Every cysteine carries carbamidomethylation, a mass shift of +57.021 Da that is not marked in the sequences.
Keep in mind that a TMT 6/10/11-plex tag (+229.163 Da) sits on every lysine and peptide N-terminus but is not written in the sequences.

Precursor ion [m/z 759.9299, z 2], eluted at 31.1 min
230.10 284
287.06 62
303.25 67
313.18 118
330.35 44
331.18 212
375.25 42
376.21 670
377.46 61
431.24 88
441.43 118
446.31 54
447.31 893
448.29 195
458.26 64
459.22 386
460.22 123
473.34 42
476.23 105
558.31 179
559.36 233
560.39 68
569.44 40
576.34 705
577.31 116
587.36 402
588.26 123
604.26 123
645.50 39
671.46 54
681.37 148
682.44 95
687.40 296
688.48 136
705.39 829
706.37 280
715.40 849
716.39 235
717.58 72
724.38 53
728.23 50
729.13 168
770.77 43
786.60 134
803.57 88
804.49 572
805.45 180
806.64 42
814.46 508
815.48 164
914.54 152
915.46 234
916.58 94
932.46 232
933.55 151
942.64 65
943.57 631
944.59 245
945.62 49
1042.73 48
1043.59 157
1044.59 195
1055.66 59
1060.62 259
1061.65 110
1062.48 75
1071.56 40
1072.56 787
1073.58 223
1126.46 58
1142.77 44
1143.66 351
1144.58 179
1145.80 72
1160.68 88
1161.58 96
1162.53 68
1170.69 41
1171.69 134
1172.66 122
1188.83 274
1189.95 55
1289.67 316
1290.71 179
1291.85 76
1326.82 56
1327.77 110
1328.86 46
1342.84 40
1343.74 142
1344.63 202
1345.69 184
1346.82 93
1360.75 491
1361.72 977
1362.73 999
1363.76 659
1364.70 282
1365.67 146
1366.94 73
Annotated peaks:
y1+ +K	376.21
y2+ +A	447.31
y3+ +E	576.34
y4+ +E	705.39
y5+ +V	804.49
y6+ +Q	932.46
y7+ +Q	1060.62
b1+ +T	331.18
b2+ +Q	459.22
b3+ +Q	587.36
b4+ +Q	715.40
b5+ +V	814.46
b6+ +E	943.57
b7+ +E	1072.56
b8+ +A	1143.66
y3-H2O+	558.31
y6-H2O+	914.54
y6-NH3+	915.46
y7-H2O+	1042.73
y7-NH3+	1043.59
y8-H2O+	1170.69
b3-H2O+	569.44
b7-NH3+	1055.66
a1+	303.25
a2+	431.24
a7+	1044.59
a3+ or y3-NH3+	559.36
y4-H2O+ or a4+	687.40
y2+ iso1	448.29
b2+ iso1	460.22
y3+ iso1	577.31
b3+ iso1	588.26
y4+ iso1	706.37
b4+ iso1	716.39
y5+ iso1	805.45
b5+ iso1	815.48
y6-NH3+ iso1	916.58
y6+ iso1	933.55
b6+ iso1	944.59
y7+ iso1	1061.65
b7+ iso1	1073.58
b8+ iso1	1144.58
Rank 1: TQQQVEEAK 0.99
Modifications: only the fixed ones
Theoretical neutral mass: 1517.8455 Da
Precursor mass error: -0.2 ppm
Bond coverage: 8 of 8
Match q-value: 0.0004
Protein's organism: Pelagomonas calceolata
Precursor neutral mass: 1517.845 Da
Stretches of unproven order: none

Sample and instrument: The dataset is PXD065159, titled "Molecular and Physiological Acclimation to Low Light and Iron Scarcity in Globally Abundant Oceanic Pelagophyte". Sampled organism(s): Pelagomonas calceolata. Sample details: strain: CCMP1756; material: cells; medium: Aquil synthetic seawater; mixed conditions: iron replete, deplete and resupply at high and low light, day and night, plus pooled reference; fraction: 9. The sample was digested using trypsin. How were the spectra acquired? On LTQ Orbitrap Velos, using CID. Fragment masses are of low resolution, good to about 0.5 m/z.